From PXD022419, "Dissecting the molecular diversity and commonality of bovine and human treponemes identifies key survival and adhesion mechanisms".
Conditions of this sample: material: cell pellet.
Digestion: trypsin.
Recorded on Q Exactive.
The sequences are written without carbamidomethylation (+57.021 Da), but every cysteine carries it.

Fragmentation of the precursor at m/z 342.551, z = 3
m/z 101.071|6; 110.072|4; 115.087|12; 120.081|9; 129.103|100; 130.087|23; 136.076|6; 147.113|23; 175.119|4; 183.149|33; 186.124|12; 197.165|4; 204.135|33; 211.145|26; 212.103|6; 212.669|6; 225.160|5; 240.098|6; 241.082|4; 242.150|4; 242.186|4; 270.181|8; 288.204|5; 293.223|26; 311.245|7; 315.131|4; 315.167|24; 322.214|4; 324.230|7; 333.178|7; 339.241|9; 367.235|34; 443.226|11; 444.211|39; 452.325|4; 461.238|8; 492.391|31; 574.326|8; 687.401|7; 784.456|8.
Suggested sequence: IKPLLQEGK (prob. 0.99)
Mods: none; Calculated monoisotopic mass: 1024.6281 Da; Share of listed intensity explained: 61%; Bond coverage: 7 of 8; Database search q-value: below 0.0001; Neutral mass: 1024.631 Da; Residues whose order the peaks leave open: I1-K2
Peak identities:
m/z 101.071|6 [Q immonium]; 110.072|4 [?]; 115.087|12 [?]; 120.081|9 [?]; 129.103|100 [y1-18]; 130.087|23 [y1-17]; 136.076|6 [?]; 147.113|23 [y1]; 175.119|4 [?]; 183.149|33 [?]; 186.124|12 [y2-18]; 197.165|4 [?]; 204.135|33 [y2]; 211.145|26 [?]; 212.103|6 [?]; 212.669|6 [?]; 225.160|5 [b2-17]; 240.098|6 [?]; 241.082|4 [?]; 242.150|4 [?]; 242.186|4 [b2]; 270.181|8 [?]; 288.204|5 [?]; 293.223|26 [?]; 311.245|7 [a3]; 315.131|4 [internal-QEG]; 315.167|24 [y3-18]; 322.214|4 [b3-17]; 324.230|7 [internal-PLL]; 333.178|7 [y3]; 339.241|9 [b3]; 367.235|34 [?]; 443.226|11 [y4-18]; 444.211|39 [y4-17]; 452.325|4 [b4]; 461.238|8 [y4]; 492.391|31 [?]; 574.326|8 [y5]; 687.401|7 [y6]; 784.456|8 [y7].